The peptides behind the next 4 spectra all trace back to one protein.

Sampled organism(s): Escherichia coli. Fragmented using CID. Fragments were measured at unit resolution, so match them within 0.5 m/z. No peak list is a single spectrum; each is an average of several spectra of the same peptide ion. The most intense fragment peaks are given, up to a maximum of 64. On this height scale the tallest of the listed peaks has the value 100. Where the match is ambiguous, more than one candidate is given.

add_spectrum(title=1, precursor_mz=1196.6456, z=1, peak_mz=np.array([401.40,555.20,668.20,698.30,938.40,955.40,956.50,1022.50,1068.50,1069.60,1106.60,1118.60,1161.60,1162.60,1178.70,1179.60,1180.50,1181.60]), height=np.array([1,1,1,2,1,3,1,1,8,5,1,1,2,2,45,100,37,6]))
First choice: QLPC[+57.0215]PAELLR
Confidence: confident, 99%
Next best: -
Marked peaks: 1179.60 = prec-NH3, 1178.70 = prec-H2O, 1068.50 = y9, 1069.60 = y9 iso1, 955.40 = y8, 956.50 = y8 iso1

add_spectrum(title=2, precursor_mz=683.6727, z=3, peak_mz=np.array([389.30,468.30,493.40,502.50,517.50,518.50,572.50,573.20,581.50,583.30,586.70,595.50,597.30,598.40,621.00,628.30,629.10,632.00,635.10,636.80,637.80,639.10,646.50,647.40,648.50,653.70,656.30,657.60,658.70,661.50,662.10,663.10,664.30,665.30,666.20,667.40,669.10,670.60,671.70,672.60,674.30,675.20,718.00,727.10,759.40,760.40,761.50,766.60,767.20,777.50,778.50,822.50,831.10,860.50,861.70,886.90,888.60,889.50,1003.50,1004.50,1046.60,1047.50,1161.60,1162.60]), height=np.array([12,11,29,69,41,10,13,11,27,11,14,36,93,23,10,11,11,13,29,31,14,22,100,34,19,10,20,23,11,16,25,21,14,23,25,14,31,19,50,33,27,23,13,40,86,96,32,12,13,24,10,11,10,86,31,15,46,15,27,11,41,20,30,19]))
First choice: Q[-17.0265]REAEYKDWTIEQITR
Confidence: confident, 99%
Next best: -
Marked peaks: 646.50 = y5, 760.40 = b6, 597.30 = b5, 759.40 = y6, 860.50 = y7, 502.50 = b8²⁺, 888.60 = b7, 1046.60 = y8, 517.50 = y4, 727.10 = y11²⁺, 595.50 = b9²⁺, 647.40 = y5 iso1, 761.50 = b6 iso1, 1161.60 = y9, 493.40 = b8-H2O²⁺, 1003.50 = b8, 581.50 = y9²⁺, 598.40 = b5 iso1, 1047.50 = y8 iso1, 1162.60 = y9 iso1, 889.50 = b7 iso1, 767.20 = b12²⁺, 389.30 = y3, 468.30 = b4, 1004.50 = b8 iso1, 518.50 = y4 iso1, 831.10 = b13²⁺

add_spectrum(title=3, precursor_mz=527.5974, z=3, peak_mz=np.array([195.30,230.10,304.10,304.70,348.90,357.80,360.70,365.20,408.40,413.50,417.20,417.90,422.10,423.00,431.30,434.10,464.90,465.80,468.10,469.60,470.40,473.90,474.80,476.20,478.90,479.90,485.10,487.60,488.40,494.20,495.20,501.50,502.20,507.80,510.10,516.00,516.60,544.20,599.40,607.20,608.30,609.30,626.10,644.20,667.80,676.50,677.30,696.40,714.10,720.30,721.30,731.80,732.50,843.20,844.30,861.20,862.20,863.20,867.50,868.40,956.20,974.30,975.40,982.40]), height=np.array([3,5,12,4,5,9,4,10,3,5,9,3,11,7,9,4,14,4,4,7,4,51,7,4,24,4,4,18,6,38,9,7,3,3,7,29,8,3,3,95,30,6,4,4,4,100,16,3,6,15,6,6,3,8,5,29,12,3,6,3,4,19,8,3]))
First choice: TQTHMDFIIEAFK
Confidence: confident, 99%
Next best: -
Marked peaks: 676.50 = y11²⁺, 607.20 = y5, 494.20 = y4, 608.30 = y5 iso1, 861.20 = b7, 974.30 = b8, 487.60 = b8²⁺, 720.30 = y6, 862.20 = b7 iso1, 304.10 = y5²⁺, 422.10 = b7-H2O²⁺, 365.20 = y3, 495.20 = y4 iso1, 357.80 = b6²⁺, 431.30 = b7²⁺, 843.20 = b7-H2O, 975.40 = b8 iso1, 867.50 = y7, 721.30 = y6 iso1, 714.10 = b6, 230.10 = b2, 844.30 = b7-H2O iso1, 468.10 = b4, 360.70 = y6²⁺, 476.20 = y4-H2O, 644.20 = b11²⁺, 434.10 = y7²⁺, 982.40 = y8, 544.20 = b9²⁺, 868.40 = y7 iso1

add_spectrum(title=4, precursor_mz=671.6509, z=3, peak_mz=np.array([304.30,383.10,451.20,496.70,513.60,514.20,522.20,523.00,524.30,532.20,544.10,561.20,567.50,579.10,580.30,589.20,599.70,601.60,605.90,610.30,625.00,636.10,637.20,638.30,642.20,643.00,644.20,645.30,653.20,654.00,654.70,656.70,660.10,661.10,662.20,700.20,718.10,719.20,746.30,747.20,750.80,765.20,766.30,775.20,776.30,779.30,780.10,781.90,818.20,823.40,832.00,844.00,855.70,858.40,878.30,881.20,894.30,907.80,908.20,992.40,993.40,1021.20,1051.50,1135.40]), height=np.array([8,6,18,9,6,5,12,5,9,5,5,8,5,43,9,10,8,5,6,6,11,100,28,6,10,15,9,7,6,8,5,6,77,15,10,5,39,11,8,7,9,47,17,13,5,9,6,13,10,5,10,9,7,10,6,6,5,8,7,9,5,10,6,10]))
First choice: VVQEGFPTYGGLEGGAM[+15.9949]ER
Confidence: confident, 99%
Next best: -
Marked peaks: 636.10 = y6, 660.10 = b6, 765.20 = y7, 579.10 = y5, 718.10 = b14²⁺, 637.20 = y6 iso1, 451.20 = y3, 766.30 = y7 iso1, 661.10 = b6 iso1, 781.90 = b16²⁺, 522.20 = y4, 625.00 = b12²⁺, 1021.20 = b9, 1135.40 = b11, 642.20 = b6-H2O, 858.40 = b8, 496.70 = y10²⁺, 750.80 = y14²⁺, 844.00 = y16²⁺, 779.30 = y15²⁺, 992.40 = y10, 561.20 = y5-H2O, 907.80 = y17²⁺, 746.30 = b15²⁺, 878.30 = y8, 383.10 = y7²⁺, 993.40 = y10 iso1

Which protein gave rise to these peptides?
Tryptophanase (tnaA, P0A853).

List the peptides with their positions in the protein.
QREAEYKDWTIEQITR (240-255), VVQEGFPTYGGLEGGAMER (299-317), QLPCPAELLR (410-419), TQTHMDFIIEAFK (428-440).

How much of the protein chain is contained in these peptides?
12%, that is 58 of 471 residues.